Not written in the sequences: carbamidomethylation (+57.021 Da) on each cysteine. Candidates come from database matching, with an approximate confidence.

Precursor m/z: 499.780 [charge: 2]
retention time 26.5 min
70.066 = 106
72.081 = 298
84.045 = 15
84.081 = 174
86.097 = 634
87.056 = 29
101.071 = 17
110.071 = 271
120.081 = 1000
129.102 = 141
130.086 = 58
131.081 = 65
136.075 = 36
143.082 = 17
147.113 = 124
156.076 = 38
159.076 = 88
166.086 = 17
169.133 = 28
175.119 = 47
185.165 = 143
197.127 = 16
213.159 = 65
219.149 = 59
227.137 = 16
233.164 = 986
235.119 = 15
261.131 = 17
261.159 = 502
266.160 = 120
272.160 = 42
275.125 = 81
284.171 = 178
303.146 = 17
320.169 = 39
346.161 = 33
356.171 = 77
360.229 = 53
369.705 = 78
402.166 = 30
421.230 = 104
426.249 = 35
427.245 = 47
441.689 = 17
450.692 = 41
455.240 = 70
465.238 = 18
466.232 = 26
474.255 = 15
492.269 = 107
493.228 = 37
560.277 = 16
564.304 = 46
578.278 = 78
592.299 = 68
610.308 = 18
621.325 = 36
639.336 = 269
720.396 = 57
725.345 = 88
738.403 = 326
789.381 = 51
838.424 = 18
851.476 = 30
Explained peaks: immonium V (72.081), immonium K-NH3 (84.081), immonium L/I (86.097), immonium H (110.071), immonium F (120.081), y1-H2O (129.102), y1-NH3 (130.086), y1 (147.113), internal-LV-CO (185.165), internal-LV (213.159), a2 (233.164), b2 (261.159), y2-H2O (266.160), internal-HH (275.125), y2 (284.171), y5(2+) (320.169), internal-AHH (346.161), internal-FAH (356.171), b3 (360.229), y6(2+) (369.705), y3 (421.230), y7(2+) (426.249), internal-VFAH (455.240), y4-H2O (474.255), y4 (492.269), internal-FAHH (493.228), y5 (639.336), y6 (738.403)
Best hit: FLVFAHHK
How sure: 99%
Molecular formula: C50H71N13O9 | Calculated monoisotopic mass: 997.5498 Da | Bonds covered: 7 of 7

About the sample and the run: organism=Homo sapiens. The sample: method: label-free. Digestion was done with trypsin. Acquired with HCD fragmentation.